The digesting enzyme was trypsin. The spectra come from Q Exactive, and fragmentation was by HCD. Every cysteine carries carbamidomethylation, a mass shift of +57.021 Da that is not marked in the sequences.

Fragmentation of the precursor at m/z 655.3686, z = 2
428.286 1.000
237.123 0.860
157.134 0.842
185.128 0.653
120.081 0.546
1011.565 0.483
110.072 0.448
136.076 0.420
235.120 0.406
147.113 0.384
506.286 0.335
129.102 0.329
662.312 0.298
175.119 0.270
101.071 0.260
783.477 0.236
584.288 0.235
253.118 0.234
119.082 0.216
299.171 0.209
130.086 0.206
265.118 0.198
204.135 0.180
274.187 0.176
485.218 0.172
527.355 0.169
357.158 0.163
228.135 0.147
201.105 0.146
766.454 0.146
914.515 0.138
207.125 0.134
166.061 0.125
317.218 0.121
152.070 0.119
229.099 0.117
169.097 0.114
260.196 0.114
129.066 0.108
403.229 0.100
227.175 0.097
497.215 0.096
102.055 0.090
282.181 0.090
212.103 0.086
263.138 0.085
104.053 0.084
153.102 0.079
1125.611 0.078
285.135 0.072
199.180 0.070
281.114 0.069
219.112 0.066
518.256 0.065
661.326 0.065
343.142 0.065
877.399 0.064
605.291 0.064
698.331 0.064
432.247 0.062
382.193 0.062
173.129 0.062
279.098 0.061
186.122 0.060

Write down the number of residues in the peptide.
It has 12 residues.

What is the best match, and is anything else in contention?
ALNPMQQVPALK
Confidence: 0.99

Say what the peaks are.
y4 at 428.286, a2 at 157.134, b2 at 185.128, y9 at 1011.565, y1 at 147.113, y9^2 at 506.286, y1-H2O at 129.102, imm. Q at 101.071, y7 at 783.477, internal PMQQV at 584.288, b3 at 299.171, y1-NH3 at 130.086, internal PMQQ at 485.218, y5 at 527.355, internal PMQ at 357.158, y8 at 914.515, y2 at 260.196, internal PAL at 282.181, imm. M at 104.053, y10 at 1125.611, internal NPM at 343.142

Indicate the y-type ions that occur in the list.
y1, y2, y4, y5, y7, y8, y9 and y10.